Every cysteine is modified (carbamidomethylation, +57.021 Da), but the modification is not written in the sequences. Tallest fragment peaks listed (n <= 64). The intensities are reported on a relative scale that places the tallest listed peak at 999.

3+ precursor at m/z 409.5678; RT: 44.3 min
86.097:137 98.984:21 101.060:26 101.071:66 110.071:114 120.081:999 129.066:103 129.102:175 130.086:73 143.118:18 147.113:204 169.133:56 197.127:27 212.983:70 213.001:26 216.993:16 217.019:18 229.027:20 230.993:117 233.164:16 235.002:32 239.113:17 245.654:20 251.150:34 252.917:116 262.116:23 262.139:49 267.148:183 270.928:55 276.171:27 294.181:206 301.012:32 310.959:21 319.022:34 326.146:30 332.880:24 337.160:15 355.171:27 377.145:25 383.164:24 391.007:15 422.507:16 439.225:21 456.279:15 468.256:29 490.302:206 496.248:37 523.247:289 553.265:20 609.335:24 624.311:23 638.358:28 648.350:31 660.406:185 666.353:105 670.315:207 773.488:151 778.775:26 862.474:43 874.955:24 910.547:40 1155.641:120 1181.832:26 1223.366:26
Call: AGSTHLGLPVFK, 99%
Calculated monoisotopic mass: 1225.6819 Da; Error: -0.3 ppm; Bonds covered: 10 of 11; Neutral mass: 1225.682 Da; Residues whose order the peaks leave open: S3-T4
Fragment ions: L/I immonium (86.097), a2 (101.071), H immonium (110.071), F immonium (120.081), b2 (129.066), y1-H2O (129.102), y1-NH3 (130.086), y1 (147.113), y3++ (197.127), int(TH) (239.113), y4++ (245.654), int(HL) (251.150), y2-H2O (276.171), y2 (294.181), int(STH) (326.146), int(GSTH) (383.164), int(STHL) (439.225), y4 (490.302), b7 (624.311), y6 (660.406), y7 (773.488), y8 (910.547), y11 (1155.641)

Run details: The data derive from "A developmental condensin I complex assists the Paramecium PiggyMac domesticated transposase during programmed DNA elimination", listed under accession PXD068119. In terms of species, the sample is from Paramecium tetraurelia. The protease used was trypsin. The mass spectrometer was timsTOF Pro 2.